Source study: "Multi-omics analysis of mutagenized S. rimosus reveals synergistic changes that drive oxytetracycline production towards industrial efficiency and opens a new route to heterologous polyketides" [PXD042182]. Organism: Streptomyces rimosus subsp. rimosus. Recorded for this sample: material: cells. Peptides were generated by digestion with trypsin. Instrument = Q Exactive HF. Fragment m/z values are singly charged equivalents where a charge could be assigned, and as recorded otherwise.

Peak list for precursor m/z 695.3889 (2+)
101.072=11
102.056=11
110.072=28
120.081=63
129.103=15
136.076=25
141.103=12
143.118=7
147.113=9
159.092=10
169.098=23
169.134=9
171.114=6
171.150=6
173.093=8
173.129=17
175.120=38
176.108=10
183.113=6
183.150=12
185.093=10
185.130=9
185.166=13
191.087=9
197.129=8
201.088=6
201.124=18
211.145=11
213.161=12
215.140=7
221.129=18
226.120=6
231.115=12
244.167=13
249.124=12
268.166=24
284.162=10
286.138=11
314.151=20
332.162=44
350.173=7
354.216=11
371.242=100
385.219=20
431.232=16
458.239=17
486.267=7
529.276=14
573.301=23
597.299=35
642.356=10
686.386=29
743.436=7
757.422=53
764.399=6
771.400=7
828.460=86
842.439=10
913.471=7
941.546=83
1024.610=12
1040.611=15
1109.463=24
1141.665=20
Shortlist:
  FTTVLAALSDPVR (confidence 99%)
Modifications: none; Molecular formula: C63H104N16O19; Theoretical neutral mass: 1388.7664 Da; Intensity explained: 60%; Bond coverage: 10 of 12; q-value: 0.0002; Protein match: Helix-turn-helix domain protein (SRIMR7_08265, A0ABY3YVR8); Protein positions: 26-38; Organism: Streptomyces rimosus
Fragment matches:
101.072=11 <n/a>
102.056=11 <n/a>
110.072=28 <n/a>
120.081=63 <imm. F>
129.103=15 <n/a>
136.076=25 <n/a>
141.103=12 <n/a>
143.118=7 <n/a>
147.113=9 <n/a>
159.092=10 <n/a>
169.098=23 <n/a>
169.134=9 <internal-PV-CO>
171.114=6 <n/a>
171.150=6 <n/a>
173.093=8 <n/a>
173.129=17 <internal-TV-CO>
175.120=38 <y1>
176.108=10 <n/a>
183.113=6 <internal-TV-H2O>
183.150=12 <n/a>
185.093=10 <n/a>
185.130=9 <internal-LA>
185.166=13 <internal-VL-CO>
191.087=9 <n/a>
197.129=8 <internal-PV>
201.088=6 <n/a>
201.124=18 <internal-TV>
211.145=11 <n/a>
213.161=12 <internal-VL>
215.140=7 <n/a>
221.129=18 <a2>
226.120=6 <n/a>
231.115=12 <b2-H2O>
244.167=13 <n/a>
249.124=12 <b2>
268.166=24 <n/a>
284.162=10 <n/a>
286.138=11 <n/a>
314.151=20 <n/a>
332.162=44 <b3-H2O>
350.173=7 <b3>
354.216=11 <y3-NH3>
371.242=100 <y3>
385.219=20 <n/a>
431.232=16 <b4-H2O>
458.239=17 <n/a>
486.267=7 <y4>
529.276=14 <n/a>
573.301=23 <y5>
597.299=35 <n/a>
642.356=10 <n/a>
686.386=29 <y6>
743.436=7 <n/a>
757.422=53 <y7>
764.399=6 <n/a>
771.400=7 <n/a>
828.460=86 <y8>
842.439=10 <n/a>
913.471=7 <n/a>
941.546=83 <y9>
1024.610=12 <n/a>
1040.611=15 <y10>
1109.463=24 <n/a>
1141.665=20 <y11>